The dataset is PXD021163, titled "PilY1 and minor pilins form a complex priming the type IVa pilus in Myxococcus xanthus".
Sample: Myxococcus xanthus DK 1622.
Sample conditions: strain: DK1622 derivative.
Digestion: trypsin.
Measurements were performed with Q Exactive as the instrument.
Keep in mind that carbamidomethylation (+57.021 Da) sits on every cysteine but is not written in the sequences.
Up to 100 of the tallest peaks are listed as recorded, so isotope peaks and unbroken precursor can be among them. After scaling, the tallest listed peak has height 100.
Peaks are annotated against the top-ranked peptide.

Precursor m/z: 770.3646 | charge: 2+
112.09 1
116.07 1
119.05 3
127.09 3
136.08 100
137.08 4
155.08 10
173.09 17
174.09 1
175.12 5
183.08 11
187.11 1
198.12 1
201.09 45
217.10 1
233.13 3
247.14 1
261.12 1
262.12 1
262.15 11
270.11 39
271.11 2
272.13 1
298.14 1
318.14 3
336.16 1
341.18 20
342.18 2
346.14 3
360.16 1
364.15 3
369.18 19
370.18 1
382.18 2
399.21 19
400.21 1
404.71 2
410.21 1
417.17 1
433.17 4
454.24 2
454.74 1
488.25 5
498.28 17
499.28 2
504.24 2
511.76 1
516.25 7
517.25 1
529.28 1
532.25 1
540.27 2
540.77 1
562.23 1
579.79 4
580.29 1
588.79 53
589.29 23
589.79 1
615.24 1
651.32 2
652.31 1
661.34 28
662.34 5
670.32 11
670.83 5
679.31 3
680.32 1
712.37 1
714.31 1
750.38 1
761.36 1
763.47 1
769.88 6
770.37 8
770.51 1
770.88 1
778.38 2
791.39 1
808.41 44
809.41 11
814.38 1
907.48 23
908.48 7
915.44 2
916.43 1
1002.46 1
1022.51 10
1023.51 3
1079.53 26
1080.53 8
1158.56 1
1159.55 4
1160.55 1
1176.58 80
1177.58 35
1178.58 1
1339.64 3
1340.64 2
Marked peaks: 175.12 [y1], 262.15 [y2], 399.21 [y3], 498.28 [y4], 661.34 [y5], 808.41 [y6], 404.71 [y6++], 907.48 [y7], 454.24 [y7++], 1022.51 [y8], 511.76 [y8++], 1079.53 [y9], 540.27 [y9++], 1176.58 [y10], 588.79 [y10++], 1339.64 [y11], 670.32 [y11++], 201.09 [b2], 364.15 [b3], 382.18 [y3-NH3], 791.39 [y6-NH3], 1158.56 [y10-H2O], 1159.55 [y10-NH3], 579.79 [y10-H2O++], 183.08 [b2-H2O], 346.14 [b3-H2O], 615.24 [b6-H2O], 714.31 [b7-H2O], 173.09 [a2], 336.16 [a3], 761.36 [p-H2O++], 127.09 [int. PG-CO], 155.08 [int. PG], 233.13 [int. YP-CO], 247.14 [int. VF], 261.12 [int. YP], 270.11 [int. PGD], 272.13 [int. GDV], 318.14 [int. YPG], 369.18 [int. PGDV], 410.21 [int. VFY], 433.17 [int. YPGD], 516.25 [int. PGDVF], 679.31 [int. PGDVFY], 112.09 [immonium R-NH3], 136.08 [immonium Y], 137.08 [immonium Y iso1], 174.09 [a2 iso1], 271.11 [int. PGD iso1], 370.18 [int. PGDV iso1], 400.21 [y3 iso1], 454.74 [y7++ iso1], 499.28 [y4 iso1], 517.25 [int. PGDVF iso1], 540.77 [y9++ iso1], 580.29 [y10-H2O++ iso1], 589.29 [y10++ iso1], 589.79 [y10++ iso2], 662.34 [y5 iso1], 670.83 [y11++ iso1], 809.41 [y6 iso1], 908.48 [y7 iso1], 1023.51 [y8 iso1], 1080.53 [y9 iso1], 1160.55 [y10-NH3 iso1], 1177.58 [y10 iso1], 1178.58 [y10 iso2], 1340.64 [y11 iso1]
Match: EAYPGDVFYVHSR, almost certain, 99%
Formula: C71H98N18O21
Calculated mass: 1538.7154 Da
Precursor error: -0.5 ppm
Protein's organism: Myxococcus xanthus
Precursor neutral mass: 1538.715 Da
Order taken from the database: E1-A2